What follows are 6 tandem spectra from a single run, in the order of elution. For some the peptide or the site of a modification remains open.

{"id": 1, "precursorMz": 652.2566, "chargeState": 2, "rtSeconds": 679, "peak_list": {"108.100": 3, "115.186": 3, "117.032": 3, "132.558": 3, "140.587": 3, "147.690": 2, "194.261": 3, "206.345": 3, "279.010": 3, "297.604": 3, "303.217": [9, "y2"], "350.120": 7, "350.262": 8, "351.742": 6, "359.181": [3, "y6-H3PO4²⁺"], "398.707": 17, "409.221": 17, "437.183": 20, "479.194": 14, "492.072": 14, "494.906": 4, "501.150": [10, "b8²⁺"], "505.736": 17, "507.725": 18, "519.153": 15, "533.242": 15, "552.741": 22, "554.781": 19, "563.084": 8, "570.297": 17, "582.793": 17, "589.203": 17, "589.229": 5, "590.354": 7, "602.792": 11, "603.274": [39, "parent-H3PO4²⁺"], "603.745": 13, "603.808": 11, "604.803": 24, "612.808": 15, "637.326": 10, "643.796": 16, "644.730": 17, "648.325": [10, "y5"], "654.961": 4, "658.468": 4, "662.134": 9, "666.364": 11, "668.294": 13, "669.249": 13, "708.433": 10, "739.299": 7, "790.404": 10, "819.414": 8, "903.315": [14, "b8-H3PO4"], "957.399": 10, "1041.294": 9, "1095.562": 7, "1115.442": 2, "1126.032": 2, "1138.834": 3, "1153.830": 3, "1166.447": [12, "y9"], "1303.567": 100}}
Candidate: HS[+79.9663]LAS[+79.9663]TDEKR, moderate

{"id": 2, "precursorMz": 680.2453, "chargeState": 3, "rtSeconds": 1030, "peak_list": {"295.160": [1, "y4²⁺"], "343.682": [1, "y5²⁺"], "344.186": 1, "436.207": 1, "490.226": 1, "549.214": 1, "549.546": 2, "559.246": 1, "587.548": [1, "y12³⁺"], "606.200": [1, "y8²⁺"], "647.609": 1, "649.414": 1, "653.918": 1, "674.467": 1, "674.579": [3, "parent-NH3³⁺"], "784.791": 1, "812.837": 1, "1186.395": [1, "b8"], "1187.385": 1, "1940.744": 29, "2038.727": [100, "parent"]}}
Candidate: YDDYRDY[+79.9663]DS[+79.9663]PERER, low / YDDY[+79.9663]RDY[+79.9663]DSPERER, very low / YDDY[+79.9663]RDYDS[+79.9663]PERER, very low / Y[+79.9663]DDYRDY[+79.9663]DSPERER, very low
Positional isomers that this scan does not fully resolve.

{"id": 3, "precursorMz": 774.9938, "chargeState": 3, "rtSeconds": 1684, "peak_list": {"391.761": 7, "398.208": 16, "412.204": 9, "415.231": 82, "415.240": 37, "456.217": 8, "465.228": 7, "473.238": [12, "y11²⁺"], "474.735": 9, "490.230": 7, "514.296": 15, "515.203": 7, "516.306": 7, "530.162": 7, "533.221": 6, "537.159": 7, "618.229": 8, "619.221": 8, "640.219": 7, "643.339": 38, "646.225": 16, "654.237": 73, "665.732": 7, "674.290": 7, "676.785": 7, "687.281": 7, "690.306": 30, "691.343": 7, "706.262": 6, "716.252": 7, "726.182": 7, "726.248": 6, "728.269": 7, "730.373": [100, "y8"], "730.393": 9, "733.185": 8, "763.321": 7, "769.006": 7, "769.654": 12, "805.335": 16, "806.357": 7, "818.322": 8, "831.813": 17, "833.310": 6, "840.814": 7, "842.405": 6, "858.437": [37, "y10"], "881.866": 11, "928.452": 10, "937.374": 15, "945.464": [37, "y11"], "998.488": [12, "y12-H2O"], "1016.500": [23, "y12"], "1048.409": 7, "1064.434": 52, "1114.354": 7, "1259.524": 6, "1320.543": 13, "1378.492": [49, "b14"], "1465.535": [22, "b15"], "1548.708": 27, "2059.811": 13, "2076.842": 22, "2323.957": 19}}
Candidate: EDASAEDSC[+57.0215]AEAAASGAADGATAPK, low

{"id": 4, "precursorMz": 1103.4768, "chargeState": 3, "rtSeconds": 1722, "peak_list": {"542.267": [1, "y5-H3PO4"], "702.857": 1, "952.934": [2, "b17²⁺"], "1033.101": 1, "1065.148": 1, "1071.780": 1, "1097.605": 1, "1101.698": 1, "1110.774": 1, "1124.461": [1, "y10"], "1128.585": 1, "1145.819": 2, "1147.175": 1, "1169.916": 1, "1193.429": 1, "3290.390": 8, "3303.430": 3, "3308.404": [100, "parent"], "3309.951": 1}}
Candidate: VDLHTSGEHSELVQEENLS[+79.9663]PGTQTPS[+79.9663]NDK, very low / VDLHTSGEHSELVQEENLS[+79.9663]PGTQT[+79.9663]PSNDK, very low / VDLHTSGEHSELVQEENLS[+79.9663]PGT[+79.9663]QTPSNDK, very low
Positional isomers that this scan does not fully resolve.

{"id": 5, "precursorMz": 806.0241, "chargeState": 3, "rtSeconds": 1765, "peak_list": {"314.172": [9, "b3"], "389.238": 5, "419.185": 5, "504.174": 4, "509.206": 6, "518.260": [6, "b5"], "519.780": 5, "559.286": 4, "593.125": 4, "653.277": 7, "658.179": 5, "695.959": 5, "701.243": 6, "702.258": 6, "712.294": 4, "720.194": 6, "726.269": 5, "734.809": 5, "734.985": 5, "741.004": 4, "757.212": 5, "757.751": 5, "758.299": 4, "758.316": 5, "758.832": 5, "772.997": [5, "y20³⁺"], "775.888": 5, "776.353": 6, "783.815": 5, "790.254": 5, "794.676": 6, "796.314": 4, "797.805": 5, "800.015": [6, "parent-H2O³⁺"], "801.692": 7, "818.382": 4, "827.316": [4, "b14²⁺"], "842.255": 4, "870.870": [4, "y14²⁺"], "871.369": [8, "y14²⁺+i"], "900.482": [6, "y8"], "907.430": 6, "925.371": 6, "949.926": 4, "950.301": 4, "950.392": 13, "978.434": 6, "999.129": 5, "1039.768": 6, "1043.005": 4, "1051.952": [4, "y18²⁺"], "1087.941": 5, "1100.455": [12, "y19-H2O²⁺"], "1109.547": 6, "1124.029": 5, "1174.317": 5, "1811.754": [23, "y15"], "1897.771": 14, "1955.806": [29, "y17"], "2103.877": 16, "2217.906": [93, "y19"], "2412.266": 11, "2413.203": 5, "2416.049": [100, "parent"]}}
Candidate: VVDFGSATY[+79.9663]DDEHHSTLVSTR, high
Formula: C100H151N28O40P
Calculated monoisotopic mass: 2415.0380 Da
Cleavages seen: 9 of 20

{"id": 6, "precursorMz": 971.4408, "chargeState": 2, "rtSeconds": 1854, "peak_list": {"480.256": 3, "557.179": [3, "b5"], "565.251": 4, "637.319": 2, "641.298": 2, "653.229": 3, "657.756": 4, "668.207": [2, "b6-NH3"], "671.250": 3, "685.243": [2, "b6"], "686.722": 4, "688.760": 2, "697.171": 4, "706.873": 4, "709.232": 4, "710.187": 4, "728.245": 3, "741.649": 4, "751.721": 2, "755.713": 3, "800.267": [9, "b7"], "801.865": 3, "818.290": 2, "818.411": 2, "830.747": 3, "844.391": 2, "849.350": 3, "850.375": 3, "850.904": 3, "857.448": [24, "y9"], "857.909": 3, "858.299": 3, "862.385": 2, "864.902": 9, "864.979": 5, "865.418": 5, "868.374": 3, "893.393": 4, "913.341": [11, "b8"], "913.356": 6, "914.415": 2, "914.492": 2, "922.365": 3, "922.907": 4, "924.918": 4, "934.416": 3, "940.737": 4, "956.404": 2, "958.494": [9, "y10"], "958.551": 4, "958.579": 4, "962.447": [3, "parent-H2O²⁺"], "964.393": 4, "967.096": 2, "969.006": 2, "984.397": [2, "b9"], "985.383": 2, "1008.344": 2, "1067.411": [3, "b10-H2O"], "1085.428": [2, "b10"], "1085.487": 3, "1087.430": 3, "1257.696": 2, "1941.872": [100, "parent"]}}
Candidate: Y[+79.9663]GAGQQDLATPLESGAGAR, high
Formula: C78H125N24O32P
Calculated monoisotopic mass: 1940.8629 Da
Cleavages seen: 6 of 18

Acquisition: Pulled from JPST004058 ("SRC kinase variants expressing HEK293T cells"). The sample was taken from Homo sapiens. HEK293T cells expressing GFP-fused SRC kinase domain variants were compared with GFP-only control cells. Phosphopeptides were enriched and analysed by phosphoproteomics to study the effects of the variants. Sample conditions: strain: HEK293T; material: cell lysate; extract: TiO2 phosphopeptide enrichment. Proteolytic enzyme: trypsin.